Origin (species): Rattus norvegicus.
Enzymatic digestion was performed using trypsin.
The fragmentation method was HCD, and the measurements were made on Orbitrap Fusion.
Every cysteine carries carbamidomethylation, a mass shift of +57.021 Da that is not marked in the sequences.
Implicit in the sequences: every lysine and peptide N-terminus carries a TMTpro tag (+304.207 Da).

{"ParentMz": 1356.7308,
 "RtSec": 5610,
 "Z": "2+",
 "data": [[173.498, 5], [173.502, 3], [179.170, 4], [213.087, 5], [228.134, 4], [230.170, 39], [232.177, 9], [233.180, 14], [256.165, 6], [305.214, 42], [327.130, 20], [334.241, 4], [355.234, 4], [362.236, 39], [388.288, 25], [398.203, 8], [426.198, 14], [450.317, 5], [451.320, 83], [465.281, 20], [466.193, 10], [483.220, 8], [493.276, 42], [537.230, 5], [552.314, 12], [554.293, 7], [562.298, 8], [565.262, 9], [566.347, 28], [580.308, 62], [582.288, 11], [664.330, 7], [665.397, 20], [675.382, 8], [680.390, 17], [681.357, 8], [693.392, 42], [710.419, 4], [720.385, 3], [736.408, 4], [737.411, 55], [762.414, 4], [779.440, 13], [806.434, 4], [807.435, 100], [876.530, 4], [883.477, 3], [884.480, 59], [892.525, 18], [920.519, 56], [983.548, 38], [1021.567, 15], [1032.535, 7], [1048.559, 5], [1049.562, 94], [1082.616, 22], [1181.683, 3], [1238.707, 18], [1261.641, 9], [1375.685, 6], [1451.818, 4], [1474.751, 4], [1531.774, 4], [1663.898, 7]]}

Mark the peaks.
451.320 → y1 +K
566.347 → y2 +D
680.390 → y3 +N
737.411 → y4 +G
884.480 → y5 +F
983.548 → y6 +V
1082.616 → y7 +V
1181.683 → y8 +V
1238.707 → y9 +G
1451.818 → y11 +NV
1663.898 → y13 +PD
362.236 → b1 +G
493.276 → b2 +M
580.308 → b3 +S
693.392 → b4 +L
807.435 → b5 +N
920.519 → b6 +L
1049.562 → b7 +E
1261.641 → b9 +PD
1375.685 → b10 +N
1474.751 → b11 +V
1531.774 → b12 +G
720.385 → y4-NH3
562.298 → b3-H2O
675.382 → b4-H2O
1032.535 → b7-NH3
334.241 → a1
465.281 → a2
552.314 → a3
665.397 → a4
779.440 → a5
892.525 → a6
1021.567 → a7
213.087 → internal-PD
228.134 → internal-LN
256.165 → internal-VGV
327.130 → internal-PDN
355.234 → internal-VGVV
426.198 → internal-PDNV
483.220 → internal-PDNVG
582.288 → internal-PDNVGV
305.214 → cleaved tag

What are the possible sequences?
{"GMSLNLEPDNVGVVVFGNDK": "firm, 99%"}

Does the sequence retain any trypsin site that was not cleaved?
No, none.

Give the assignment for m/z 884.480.
m/z 884.480 represents y5, namely the last 5 residues (FGNDK), charge 1+.

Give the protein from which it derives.
ATP synthase F(1) complex subunit alpha, mitochondrial (Atp5f1a, P15999), residues 104 to 123; number of other genes with the same peptide: 1.